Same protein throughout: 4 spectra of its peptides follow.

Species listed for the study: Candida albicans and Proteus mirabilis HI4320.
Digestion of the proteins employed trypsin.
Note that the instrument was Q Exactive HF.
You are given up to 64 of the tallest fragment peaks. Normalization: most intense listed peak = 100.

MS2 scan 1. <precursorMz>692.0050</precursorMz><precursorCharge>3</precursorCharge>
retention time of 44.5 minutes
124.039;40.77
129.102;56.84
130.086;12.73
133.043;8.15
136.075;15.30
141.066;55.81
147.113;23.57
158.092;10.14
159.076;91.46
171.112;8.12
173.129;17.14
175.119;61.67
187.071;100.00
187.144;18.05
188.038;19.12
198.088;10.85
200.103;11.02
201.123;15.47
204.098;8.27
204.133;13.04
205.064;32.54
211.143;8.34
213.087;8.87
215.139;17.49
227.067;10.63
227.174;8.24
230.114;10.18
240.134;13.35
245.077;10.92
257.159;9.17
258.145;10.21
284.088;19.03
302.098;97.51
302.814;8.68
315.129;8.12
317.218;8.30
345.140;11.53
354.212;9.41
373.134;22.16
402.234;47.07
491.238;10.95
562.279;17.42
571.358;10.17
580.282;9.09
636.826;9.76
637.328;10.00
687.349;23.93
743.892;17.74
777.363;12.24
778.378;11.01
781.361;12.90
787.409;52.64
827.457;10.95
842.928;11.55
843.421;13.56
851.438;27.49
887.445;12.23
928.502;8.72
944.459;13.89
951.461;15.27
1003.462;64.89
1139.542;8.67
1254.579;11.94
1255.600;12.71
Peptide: GEDAQSLTLRPENTAGC[+57.0215]VR
Certainty: confident, 99%
Alternative assignments: none in contention
Explained peaks: y(1) = 175.119, y(4) = 491.238, y(5) = 562.279, y(7) = 777.363, y(9) = 1003.462, y(10)++ = 580.282, y(11)++ = 636.826, y(12)++ = 687.349, y(13)++ = 743.892, y(14)++ = 787.409, y(15)++ = 851.438, y(17)++ = 944.459, b(2) = 187.071, b(3) = 302.098, b(4) = 373.134, y(1)-NH3 = 158.092, y(2)-NH3 = 257.159, y(15)-NH3++ = 842.928, b(3)-H2O = 284.088, a(2) = 159.076, a(4) = 345.140, SL-CO internal = 173.129, LT-CO internal = 187.144, AQ internal = 200.103, SL internal = 201.123, LT internal = 215.139, ED-H2O internal = 227.067, TAG internal = 230.114, ED internal = 245.077, DAQ internal = 315.129, Imm-C(cam) = 133.043, y(11)++ M+1 = 637.328

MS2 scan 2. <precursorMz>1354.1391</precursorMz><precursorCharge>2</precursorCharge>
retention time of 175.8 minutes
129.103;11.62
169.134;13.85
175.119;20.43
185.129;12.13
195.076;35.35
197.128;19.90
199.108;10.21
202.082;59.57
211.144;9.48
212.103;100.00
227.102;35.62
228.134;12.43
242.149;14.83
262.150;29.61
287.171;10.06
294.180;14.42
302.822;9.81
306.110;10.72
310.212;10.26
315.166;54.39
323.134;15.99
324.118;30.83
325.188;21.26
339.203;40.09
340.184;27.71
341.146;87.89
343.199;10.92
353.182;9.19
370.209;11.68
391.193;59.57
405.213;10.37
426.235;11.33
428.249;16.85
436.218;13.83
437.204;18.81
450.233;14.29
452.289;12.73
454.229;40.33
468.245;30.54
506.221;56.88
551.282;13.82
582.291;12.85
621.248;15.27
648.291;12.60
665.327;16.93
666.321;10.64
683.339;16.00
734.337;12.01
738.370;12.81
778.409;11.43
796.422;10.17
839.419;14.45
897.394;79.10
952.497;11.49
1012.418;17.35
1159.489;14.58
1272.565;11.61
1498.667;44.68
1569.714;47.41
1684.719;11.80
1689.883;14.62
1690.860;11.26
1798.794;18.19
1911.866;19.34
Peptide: NPEIQTLLNDAPELFDYLDDESR
Certainty: confident, 99%
Alternative assignments: none in contention
Explained peaks: y(1) = 175.119, y(2) = 262.150, y(3) = 391.193, y(4) = 506.221, y(5) = 621.248, y(6) = 734.337, y(7) = 897.394, y(8) = 1012.418, y(9) = 1159.489, y(10) = 1272.565, y(12) = 1498.667, y(13) = 1569.714, y(14) = 1684.719, y(15) = 1798.794, y(16) = 1911.866, b(2) = 212.103, b(3) = 341.146, b(4) = 454.229, b(5) = 582.291, b(6) = 683.339, b(7) = 796.422, b(2)-NH3 = 195.076, b(3)-H2O = 323.134, b(3)-NH3 = 324.118, b(4)-H2O = 436.218, b(4)-NH3 = 437.204, b(6)-H2O = 665.327, b(6)-NH3 = 666.321, b(7)-H2O = 778.409, a(4) = 426.235, PE-CO internal = 199.108, PE internal = 227.102, LN internal = 228.134, IQ internal = 242.149, IQT-H2O internal = 325.188, PEI internal = 340.184, IQT internal = 343.199, PEIQ internal = 468.245

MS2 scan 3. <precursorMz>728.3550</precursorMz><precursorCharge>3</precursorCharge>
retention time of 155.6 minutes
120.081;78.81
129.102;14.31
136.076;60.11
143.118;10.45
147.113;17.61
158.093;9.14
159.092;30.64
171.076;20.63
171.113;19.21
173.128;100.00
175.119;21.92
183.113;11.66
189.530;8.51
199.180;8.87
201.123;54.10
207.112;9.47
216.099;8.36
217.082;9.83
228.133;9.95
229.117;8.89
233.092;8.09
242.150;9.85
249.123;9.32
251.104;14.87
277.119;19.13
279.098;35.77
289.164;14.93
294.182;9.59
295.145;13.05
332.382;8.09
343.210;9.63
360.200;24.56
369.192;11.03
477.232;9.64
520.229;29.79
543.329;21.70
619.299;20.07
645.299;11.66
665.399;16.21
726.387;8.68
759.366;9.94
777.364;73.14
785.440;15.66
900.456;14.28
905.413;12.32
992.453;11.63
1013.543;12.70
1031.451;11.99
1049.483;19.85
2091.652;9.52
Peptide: TVFEWVTSALGSQGTVC[+57.0215]AGGR
Certainty: confident, 99%
Alternative assignments: none in contention
Explained peaks: y(1) = 175.119, y(3) = 289.164, y(4) = 360.200, y(5) = 520.229, y(6) = 619.299, y(8) = 777.364, y(9) = 905.413, y(10) = 992.453, y(11) = 1049.483, b(2) = 201.123, b(4) = 477.232, y(1)-NH3 = 158.093, y(8)-H2O = 759.366, y(11)-H2O = 1031.451, b(2)-H2O = 183.113, b(5)-H2O = 645.299, a(2) = 173.128, LG-CO internal = 143.118, LG internal = 171.113, SQ internal = 216.099, ALG internal = 242.150, FE-CO internal = 249.123, FE internal = 277.119, Imm-F = 120.081, Imm-W = 159.092

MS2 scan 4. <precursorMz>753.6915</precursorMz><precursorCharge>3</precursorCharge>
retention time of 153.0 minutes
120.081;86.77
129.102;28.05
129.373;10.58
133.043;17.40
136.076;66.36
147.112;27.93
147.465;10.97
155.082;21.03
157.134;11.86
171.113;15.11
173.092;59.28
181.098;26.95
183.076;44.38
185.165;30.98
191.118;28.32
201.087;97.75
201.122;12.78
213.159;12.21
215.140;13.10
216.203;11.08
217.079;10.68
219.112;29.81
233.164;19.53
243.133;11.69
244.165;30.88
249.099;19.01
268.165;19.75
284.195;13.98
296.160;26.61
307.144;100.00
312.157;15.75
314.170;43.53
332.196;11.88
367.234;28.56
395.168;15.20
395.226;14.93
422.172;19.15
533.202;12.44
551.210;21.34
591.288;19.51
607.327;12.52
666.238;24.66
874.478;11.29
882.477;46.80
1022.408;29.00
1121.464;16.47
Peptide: EALVAFLEQHVDQLDEDC[+57.0215]K
Certainty: confident, 99%
Alternative assignments: none in contention
Explained peaks: y(1) = 147.112, y(2) = 307.144, y(3) = 422.172, y(4) = 551.210, y(5) = 666.238, y(8) = 1022.408, y(9) = 1121.464, b(2) = 201.087, b(3) = 314.170, y(1)-H2O = 129.102, y(4)-H2O = 533.202, b(2)-H2O = 183.076, b(3)-H2O = 296.160, b(4)-H2O = 395.226, a(2) = 173.092, VA internal = 171.113, LV-CO internal = 185.165, AF-CO internal = 191.118, LV internal = 213.159, LE-CO internal = 215.140, AF internal = 219.112, LE internal = 243.133, ALV internal = 284.195, AFL internal = 332.196, EQH internal = 395.168, Imm-F = 120.081, Imm-C(cam) = 133.043

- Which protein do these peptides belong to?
  Histidine--tRNA ligase (hisS, B4EZT2, Proteus mirabilis).

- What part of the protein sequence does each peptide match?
  GEDAQSLTLRPENTAGCVR (74-92), EALVAFLEQHVDQLDEDCK (181-199), NPEIQTLLNDAPELFDYLDDESR (214-236), TVFEWVTSALGSQGTVCAGGR (269-289).

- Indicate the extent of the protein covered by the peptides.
  Residues covered: 82; residues in the protein: 427; coverage: 19%.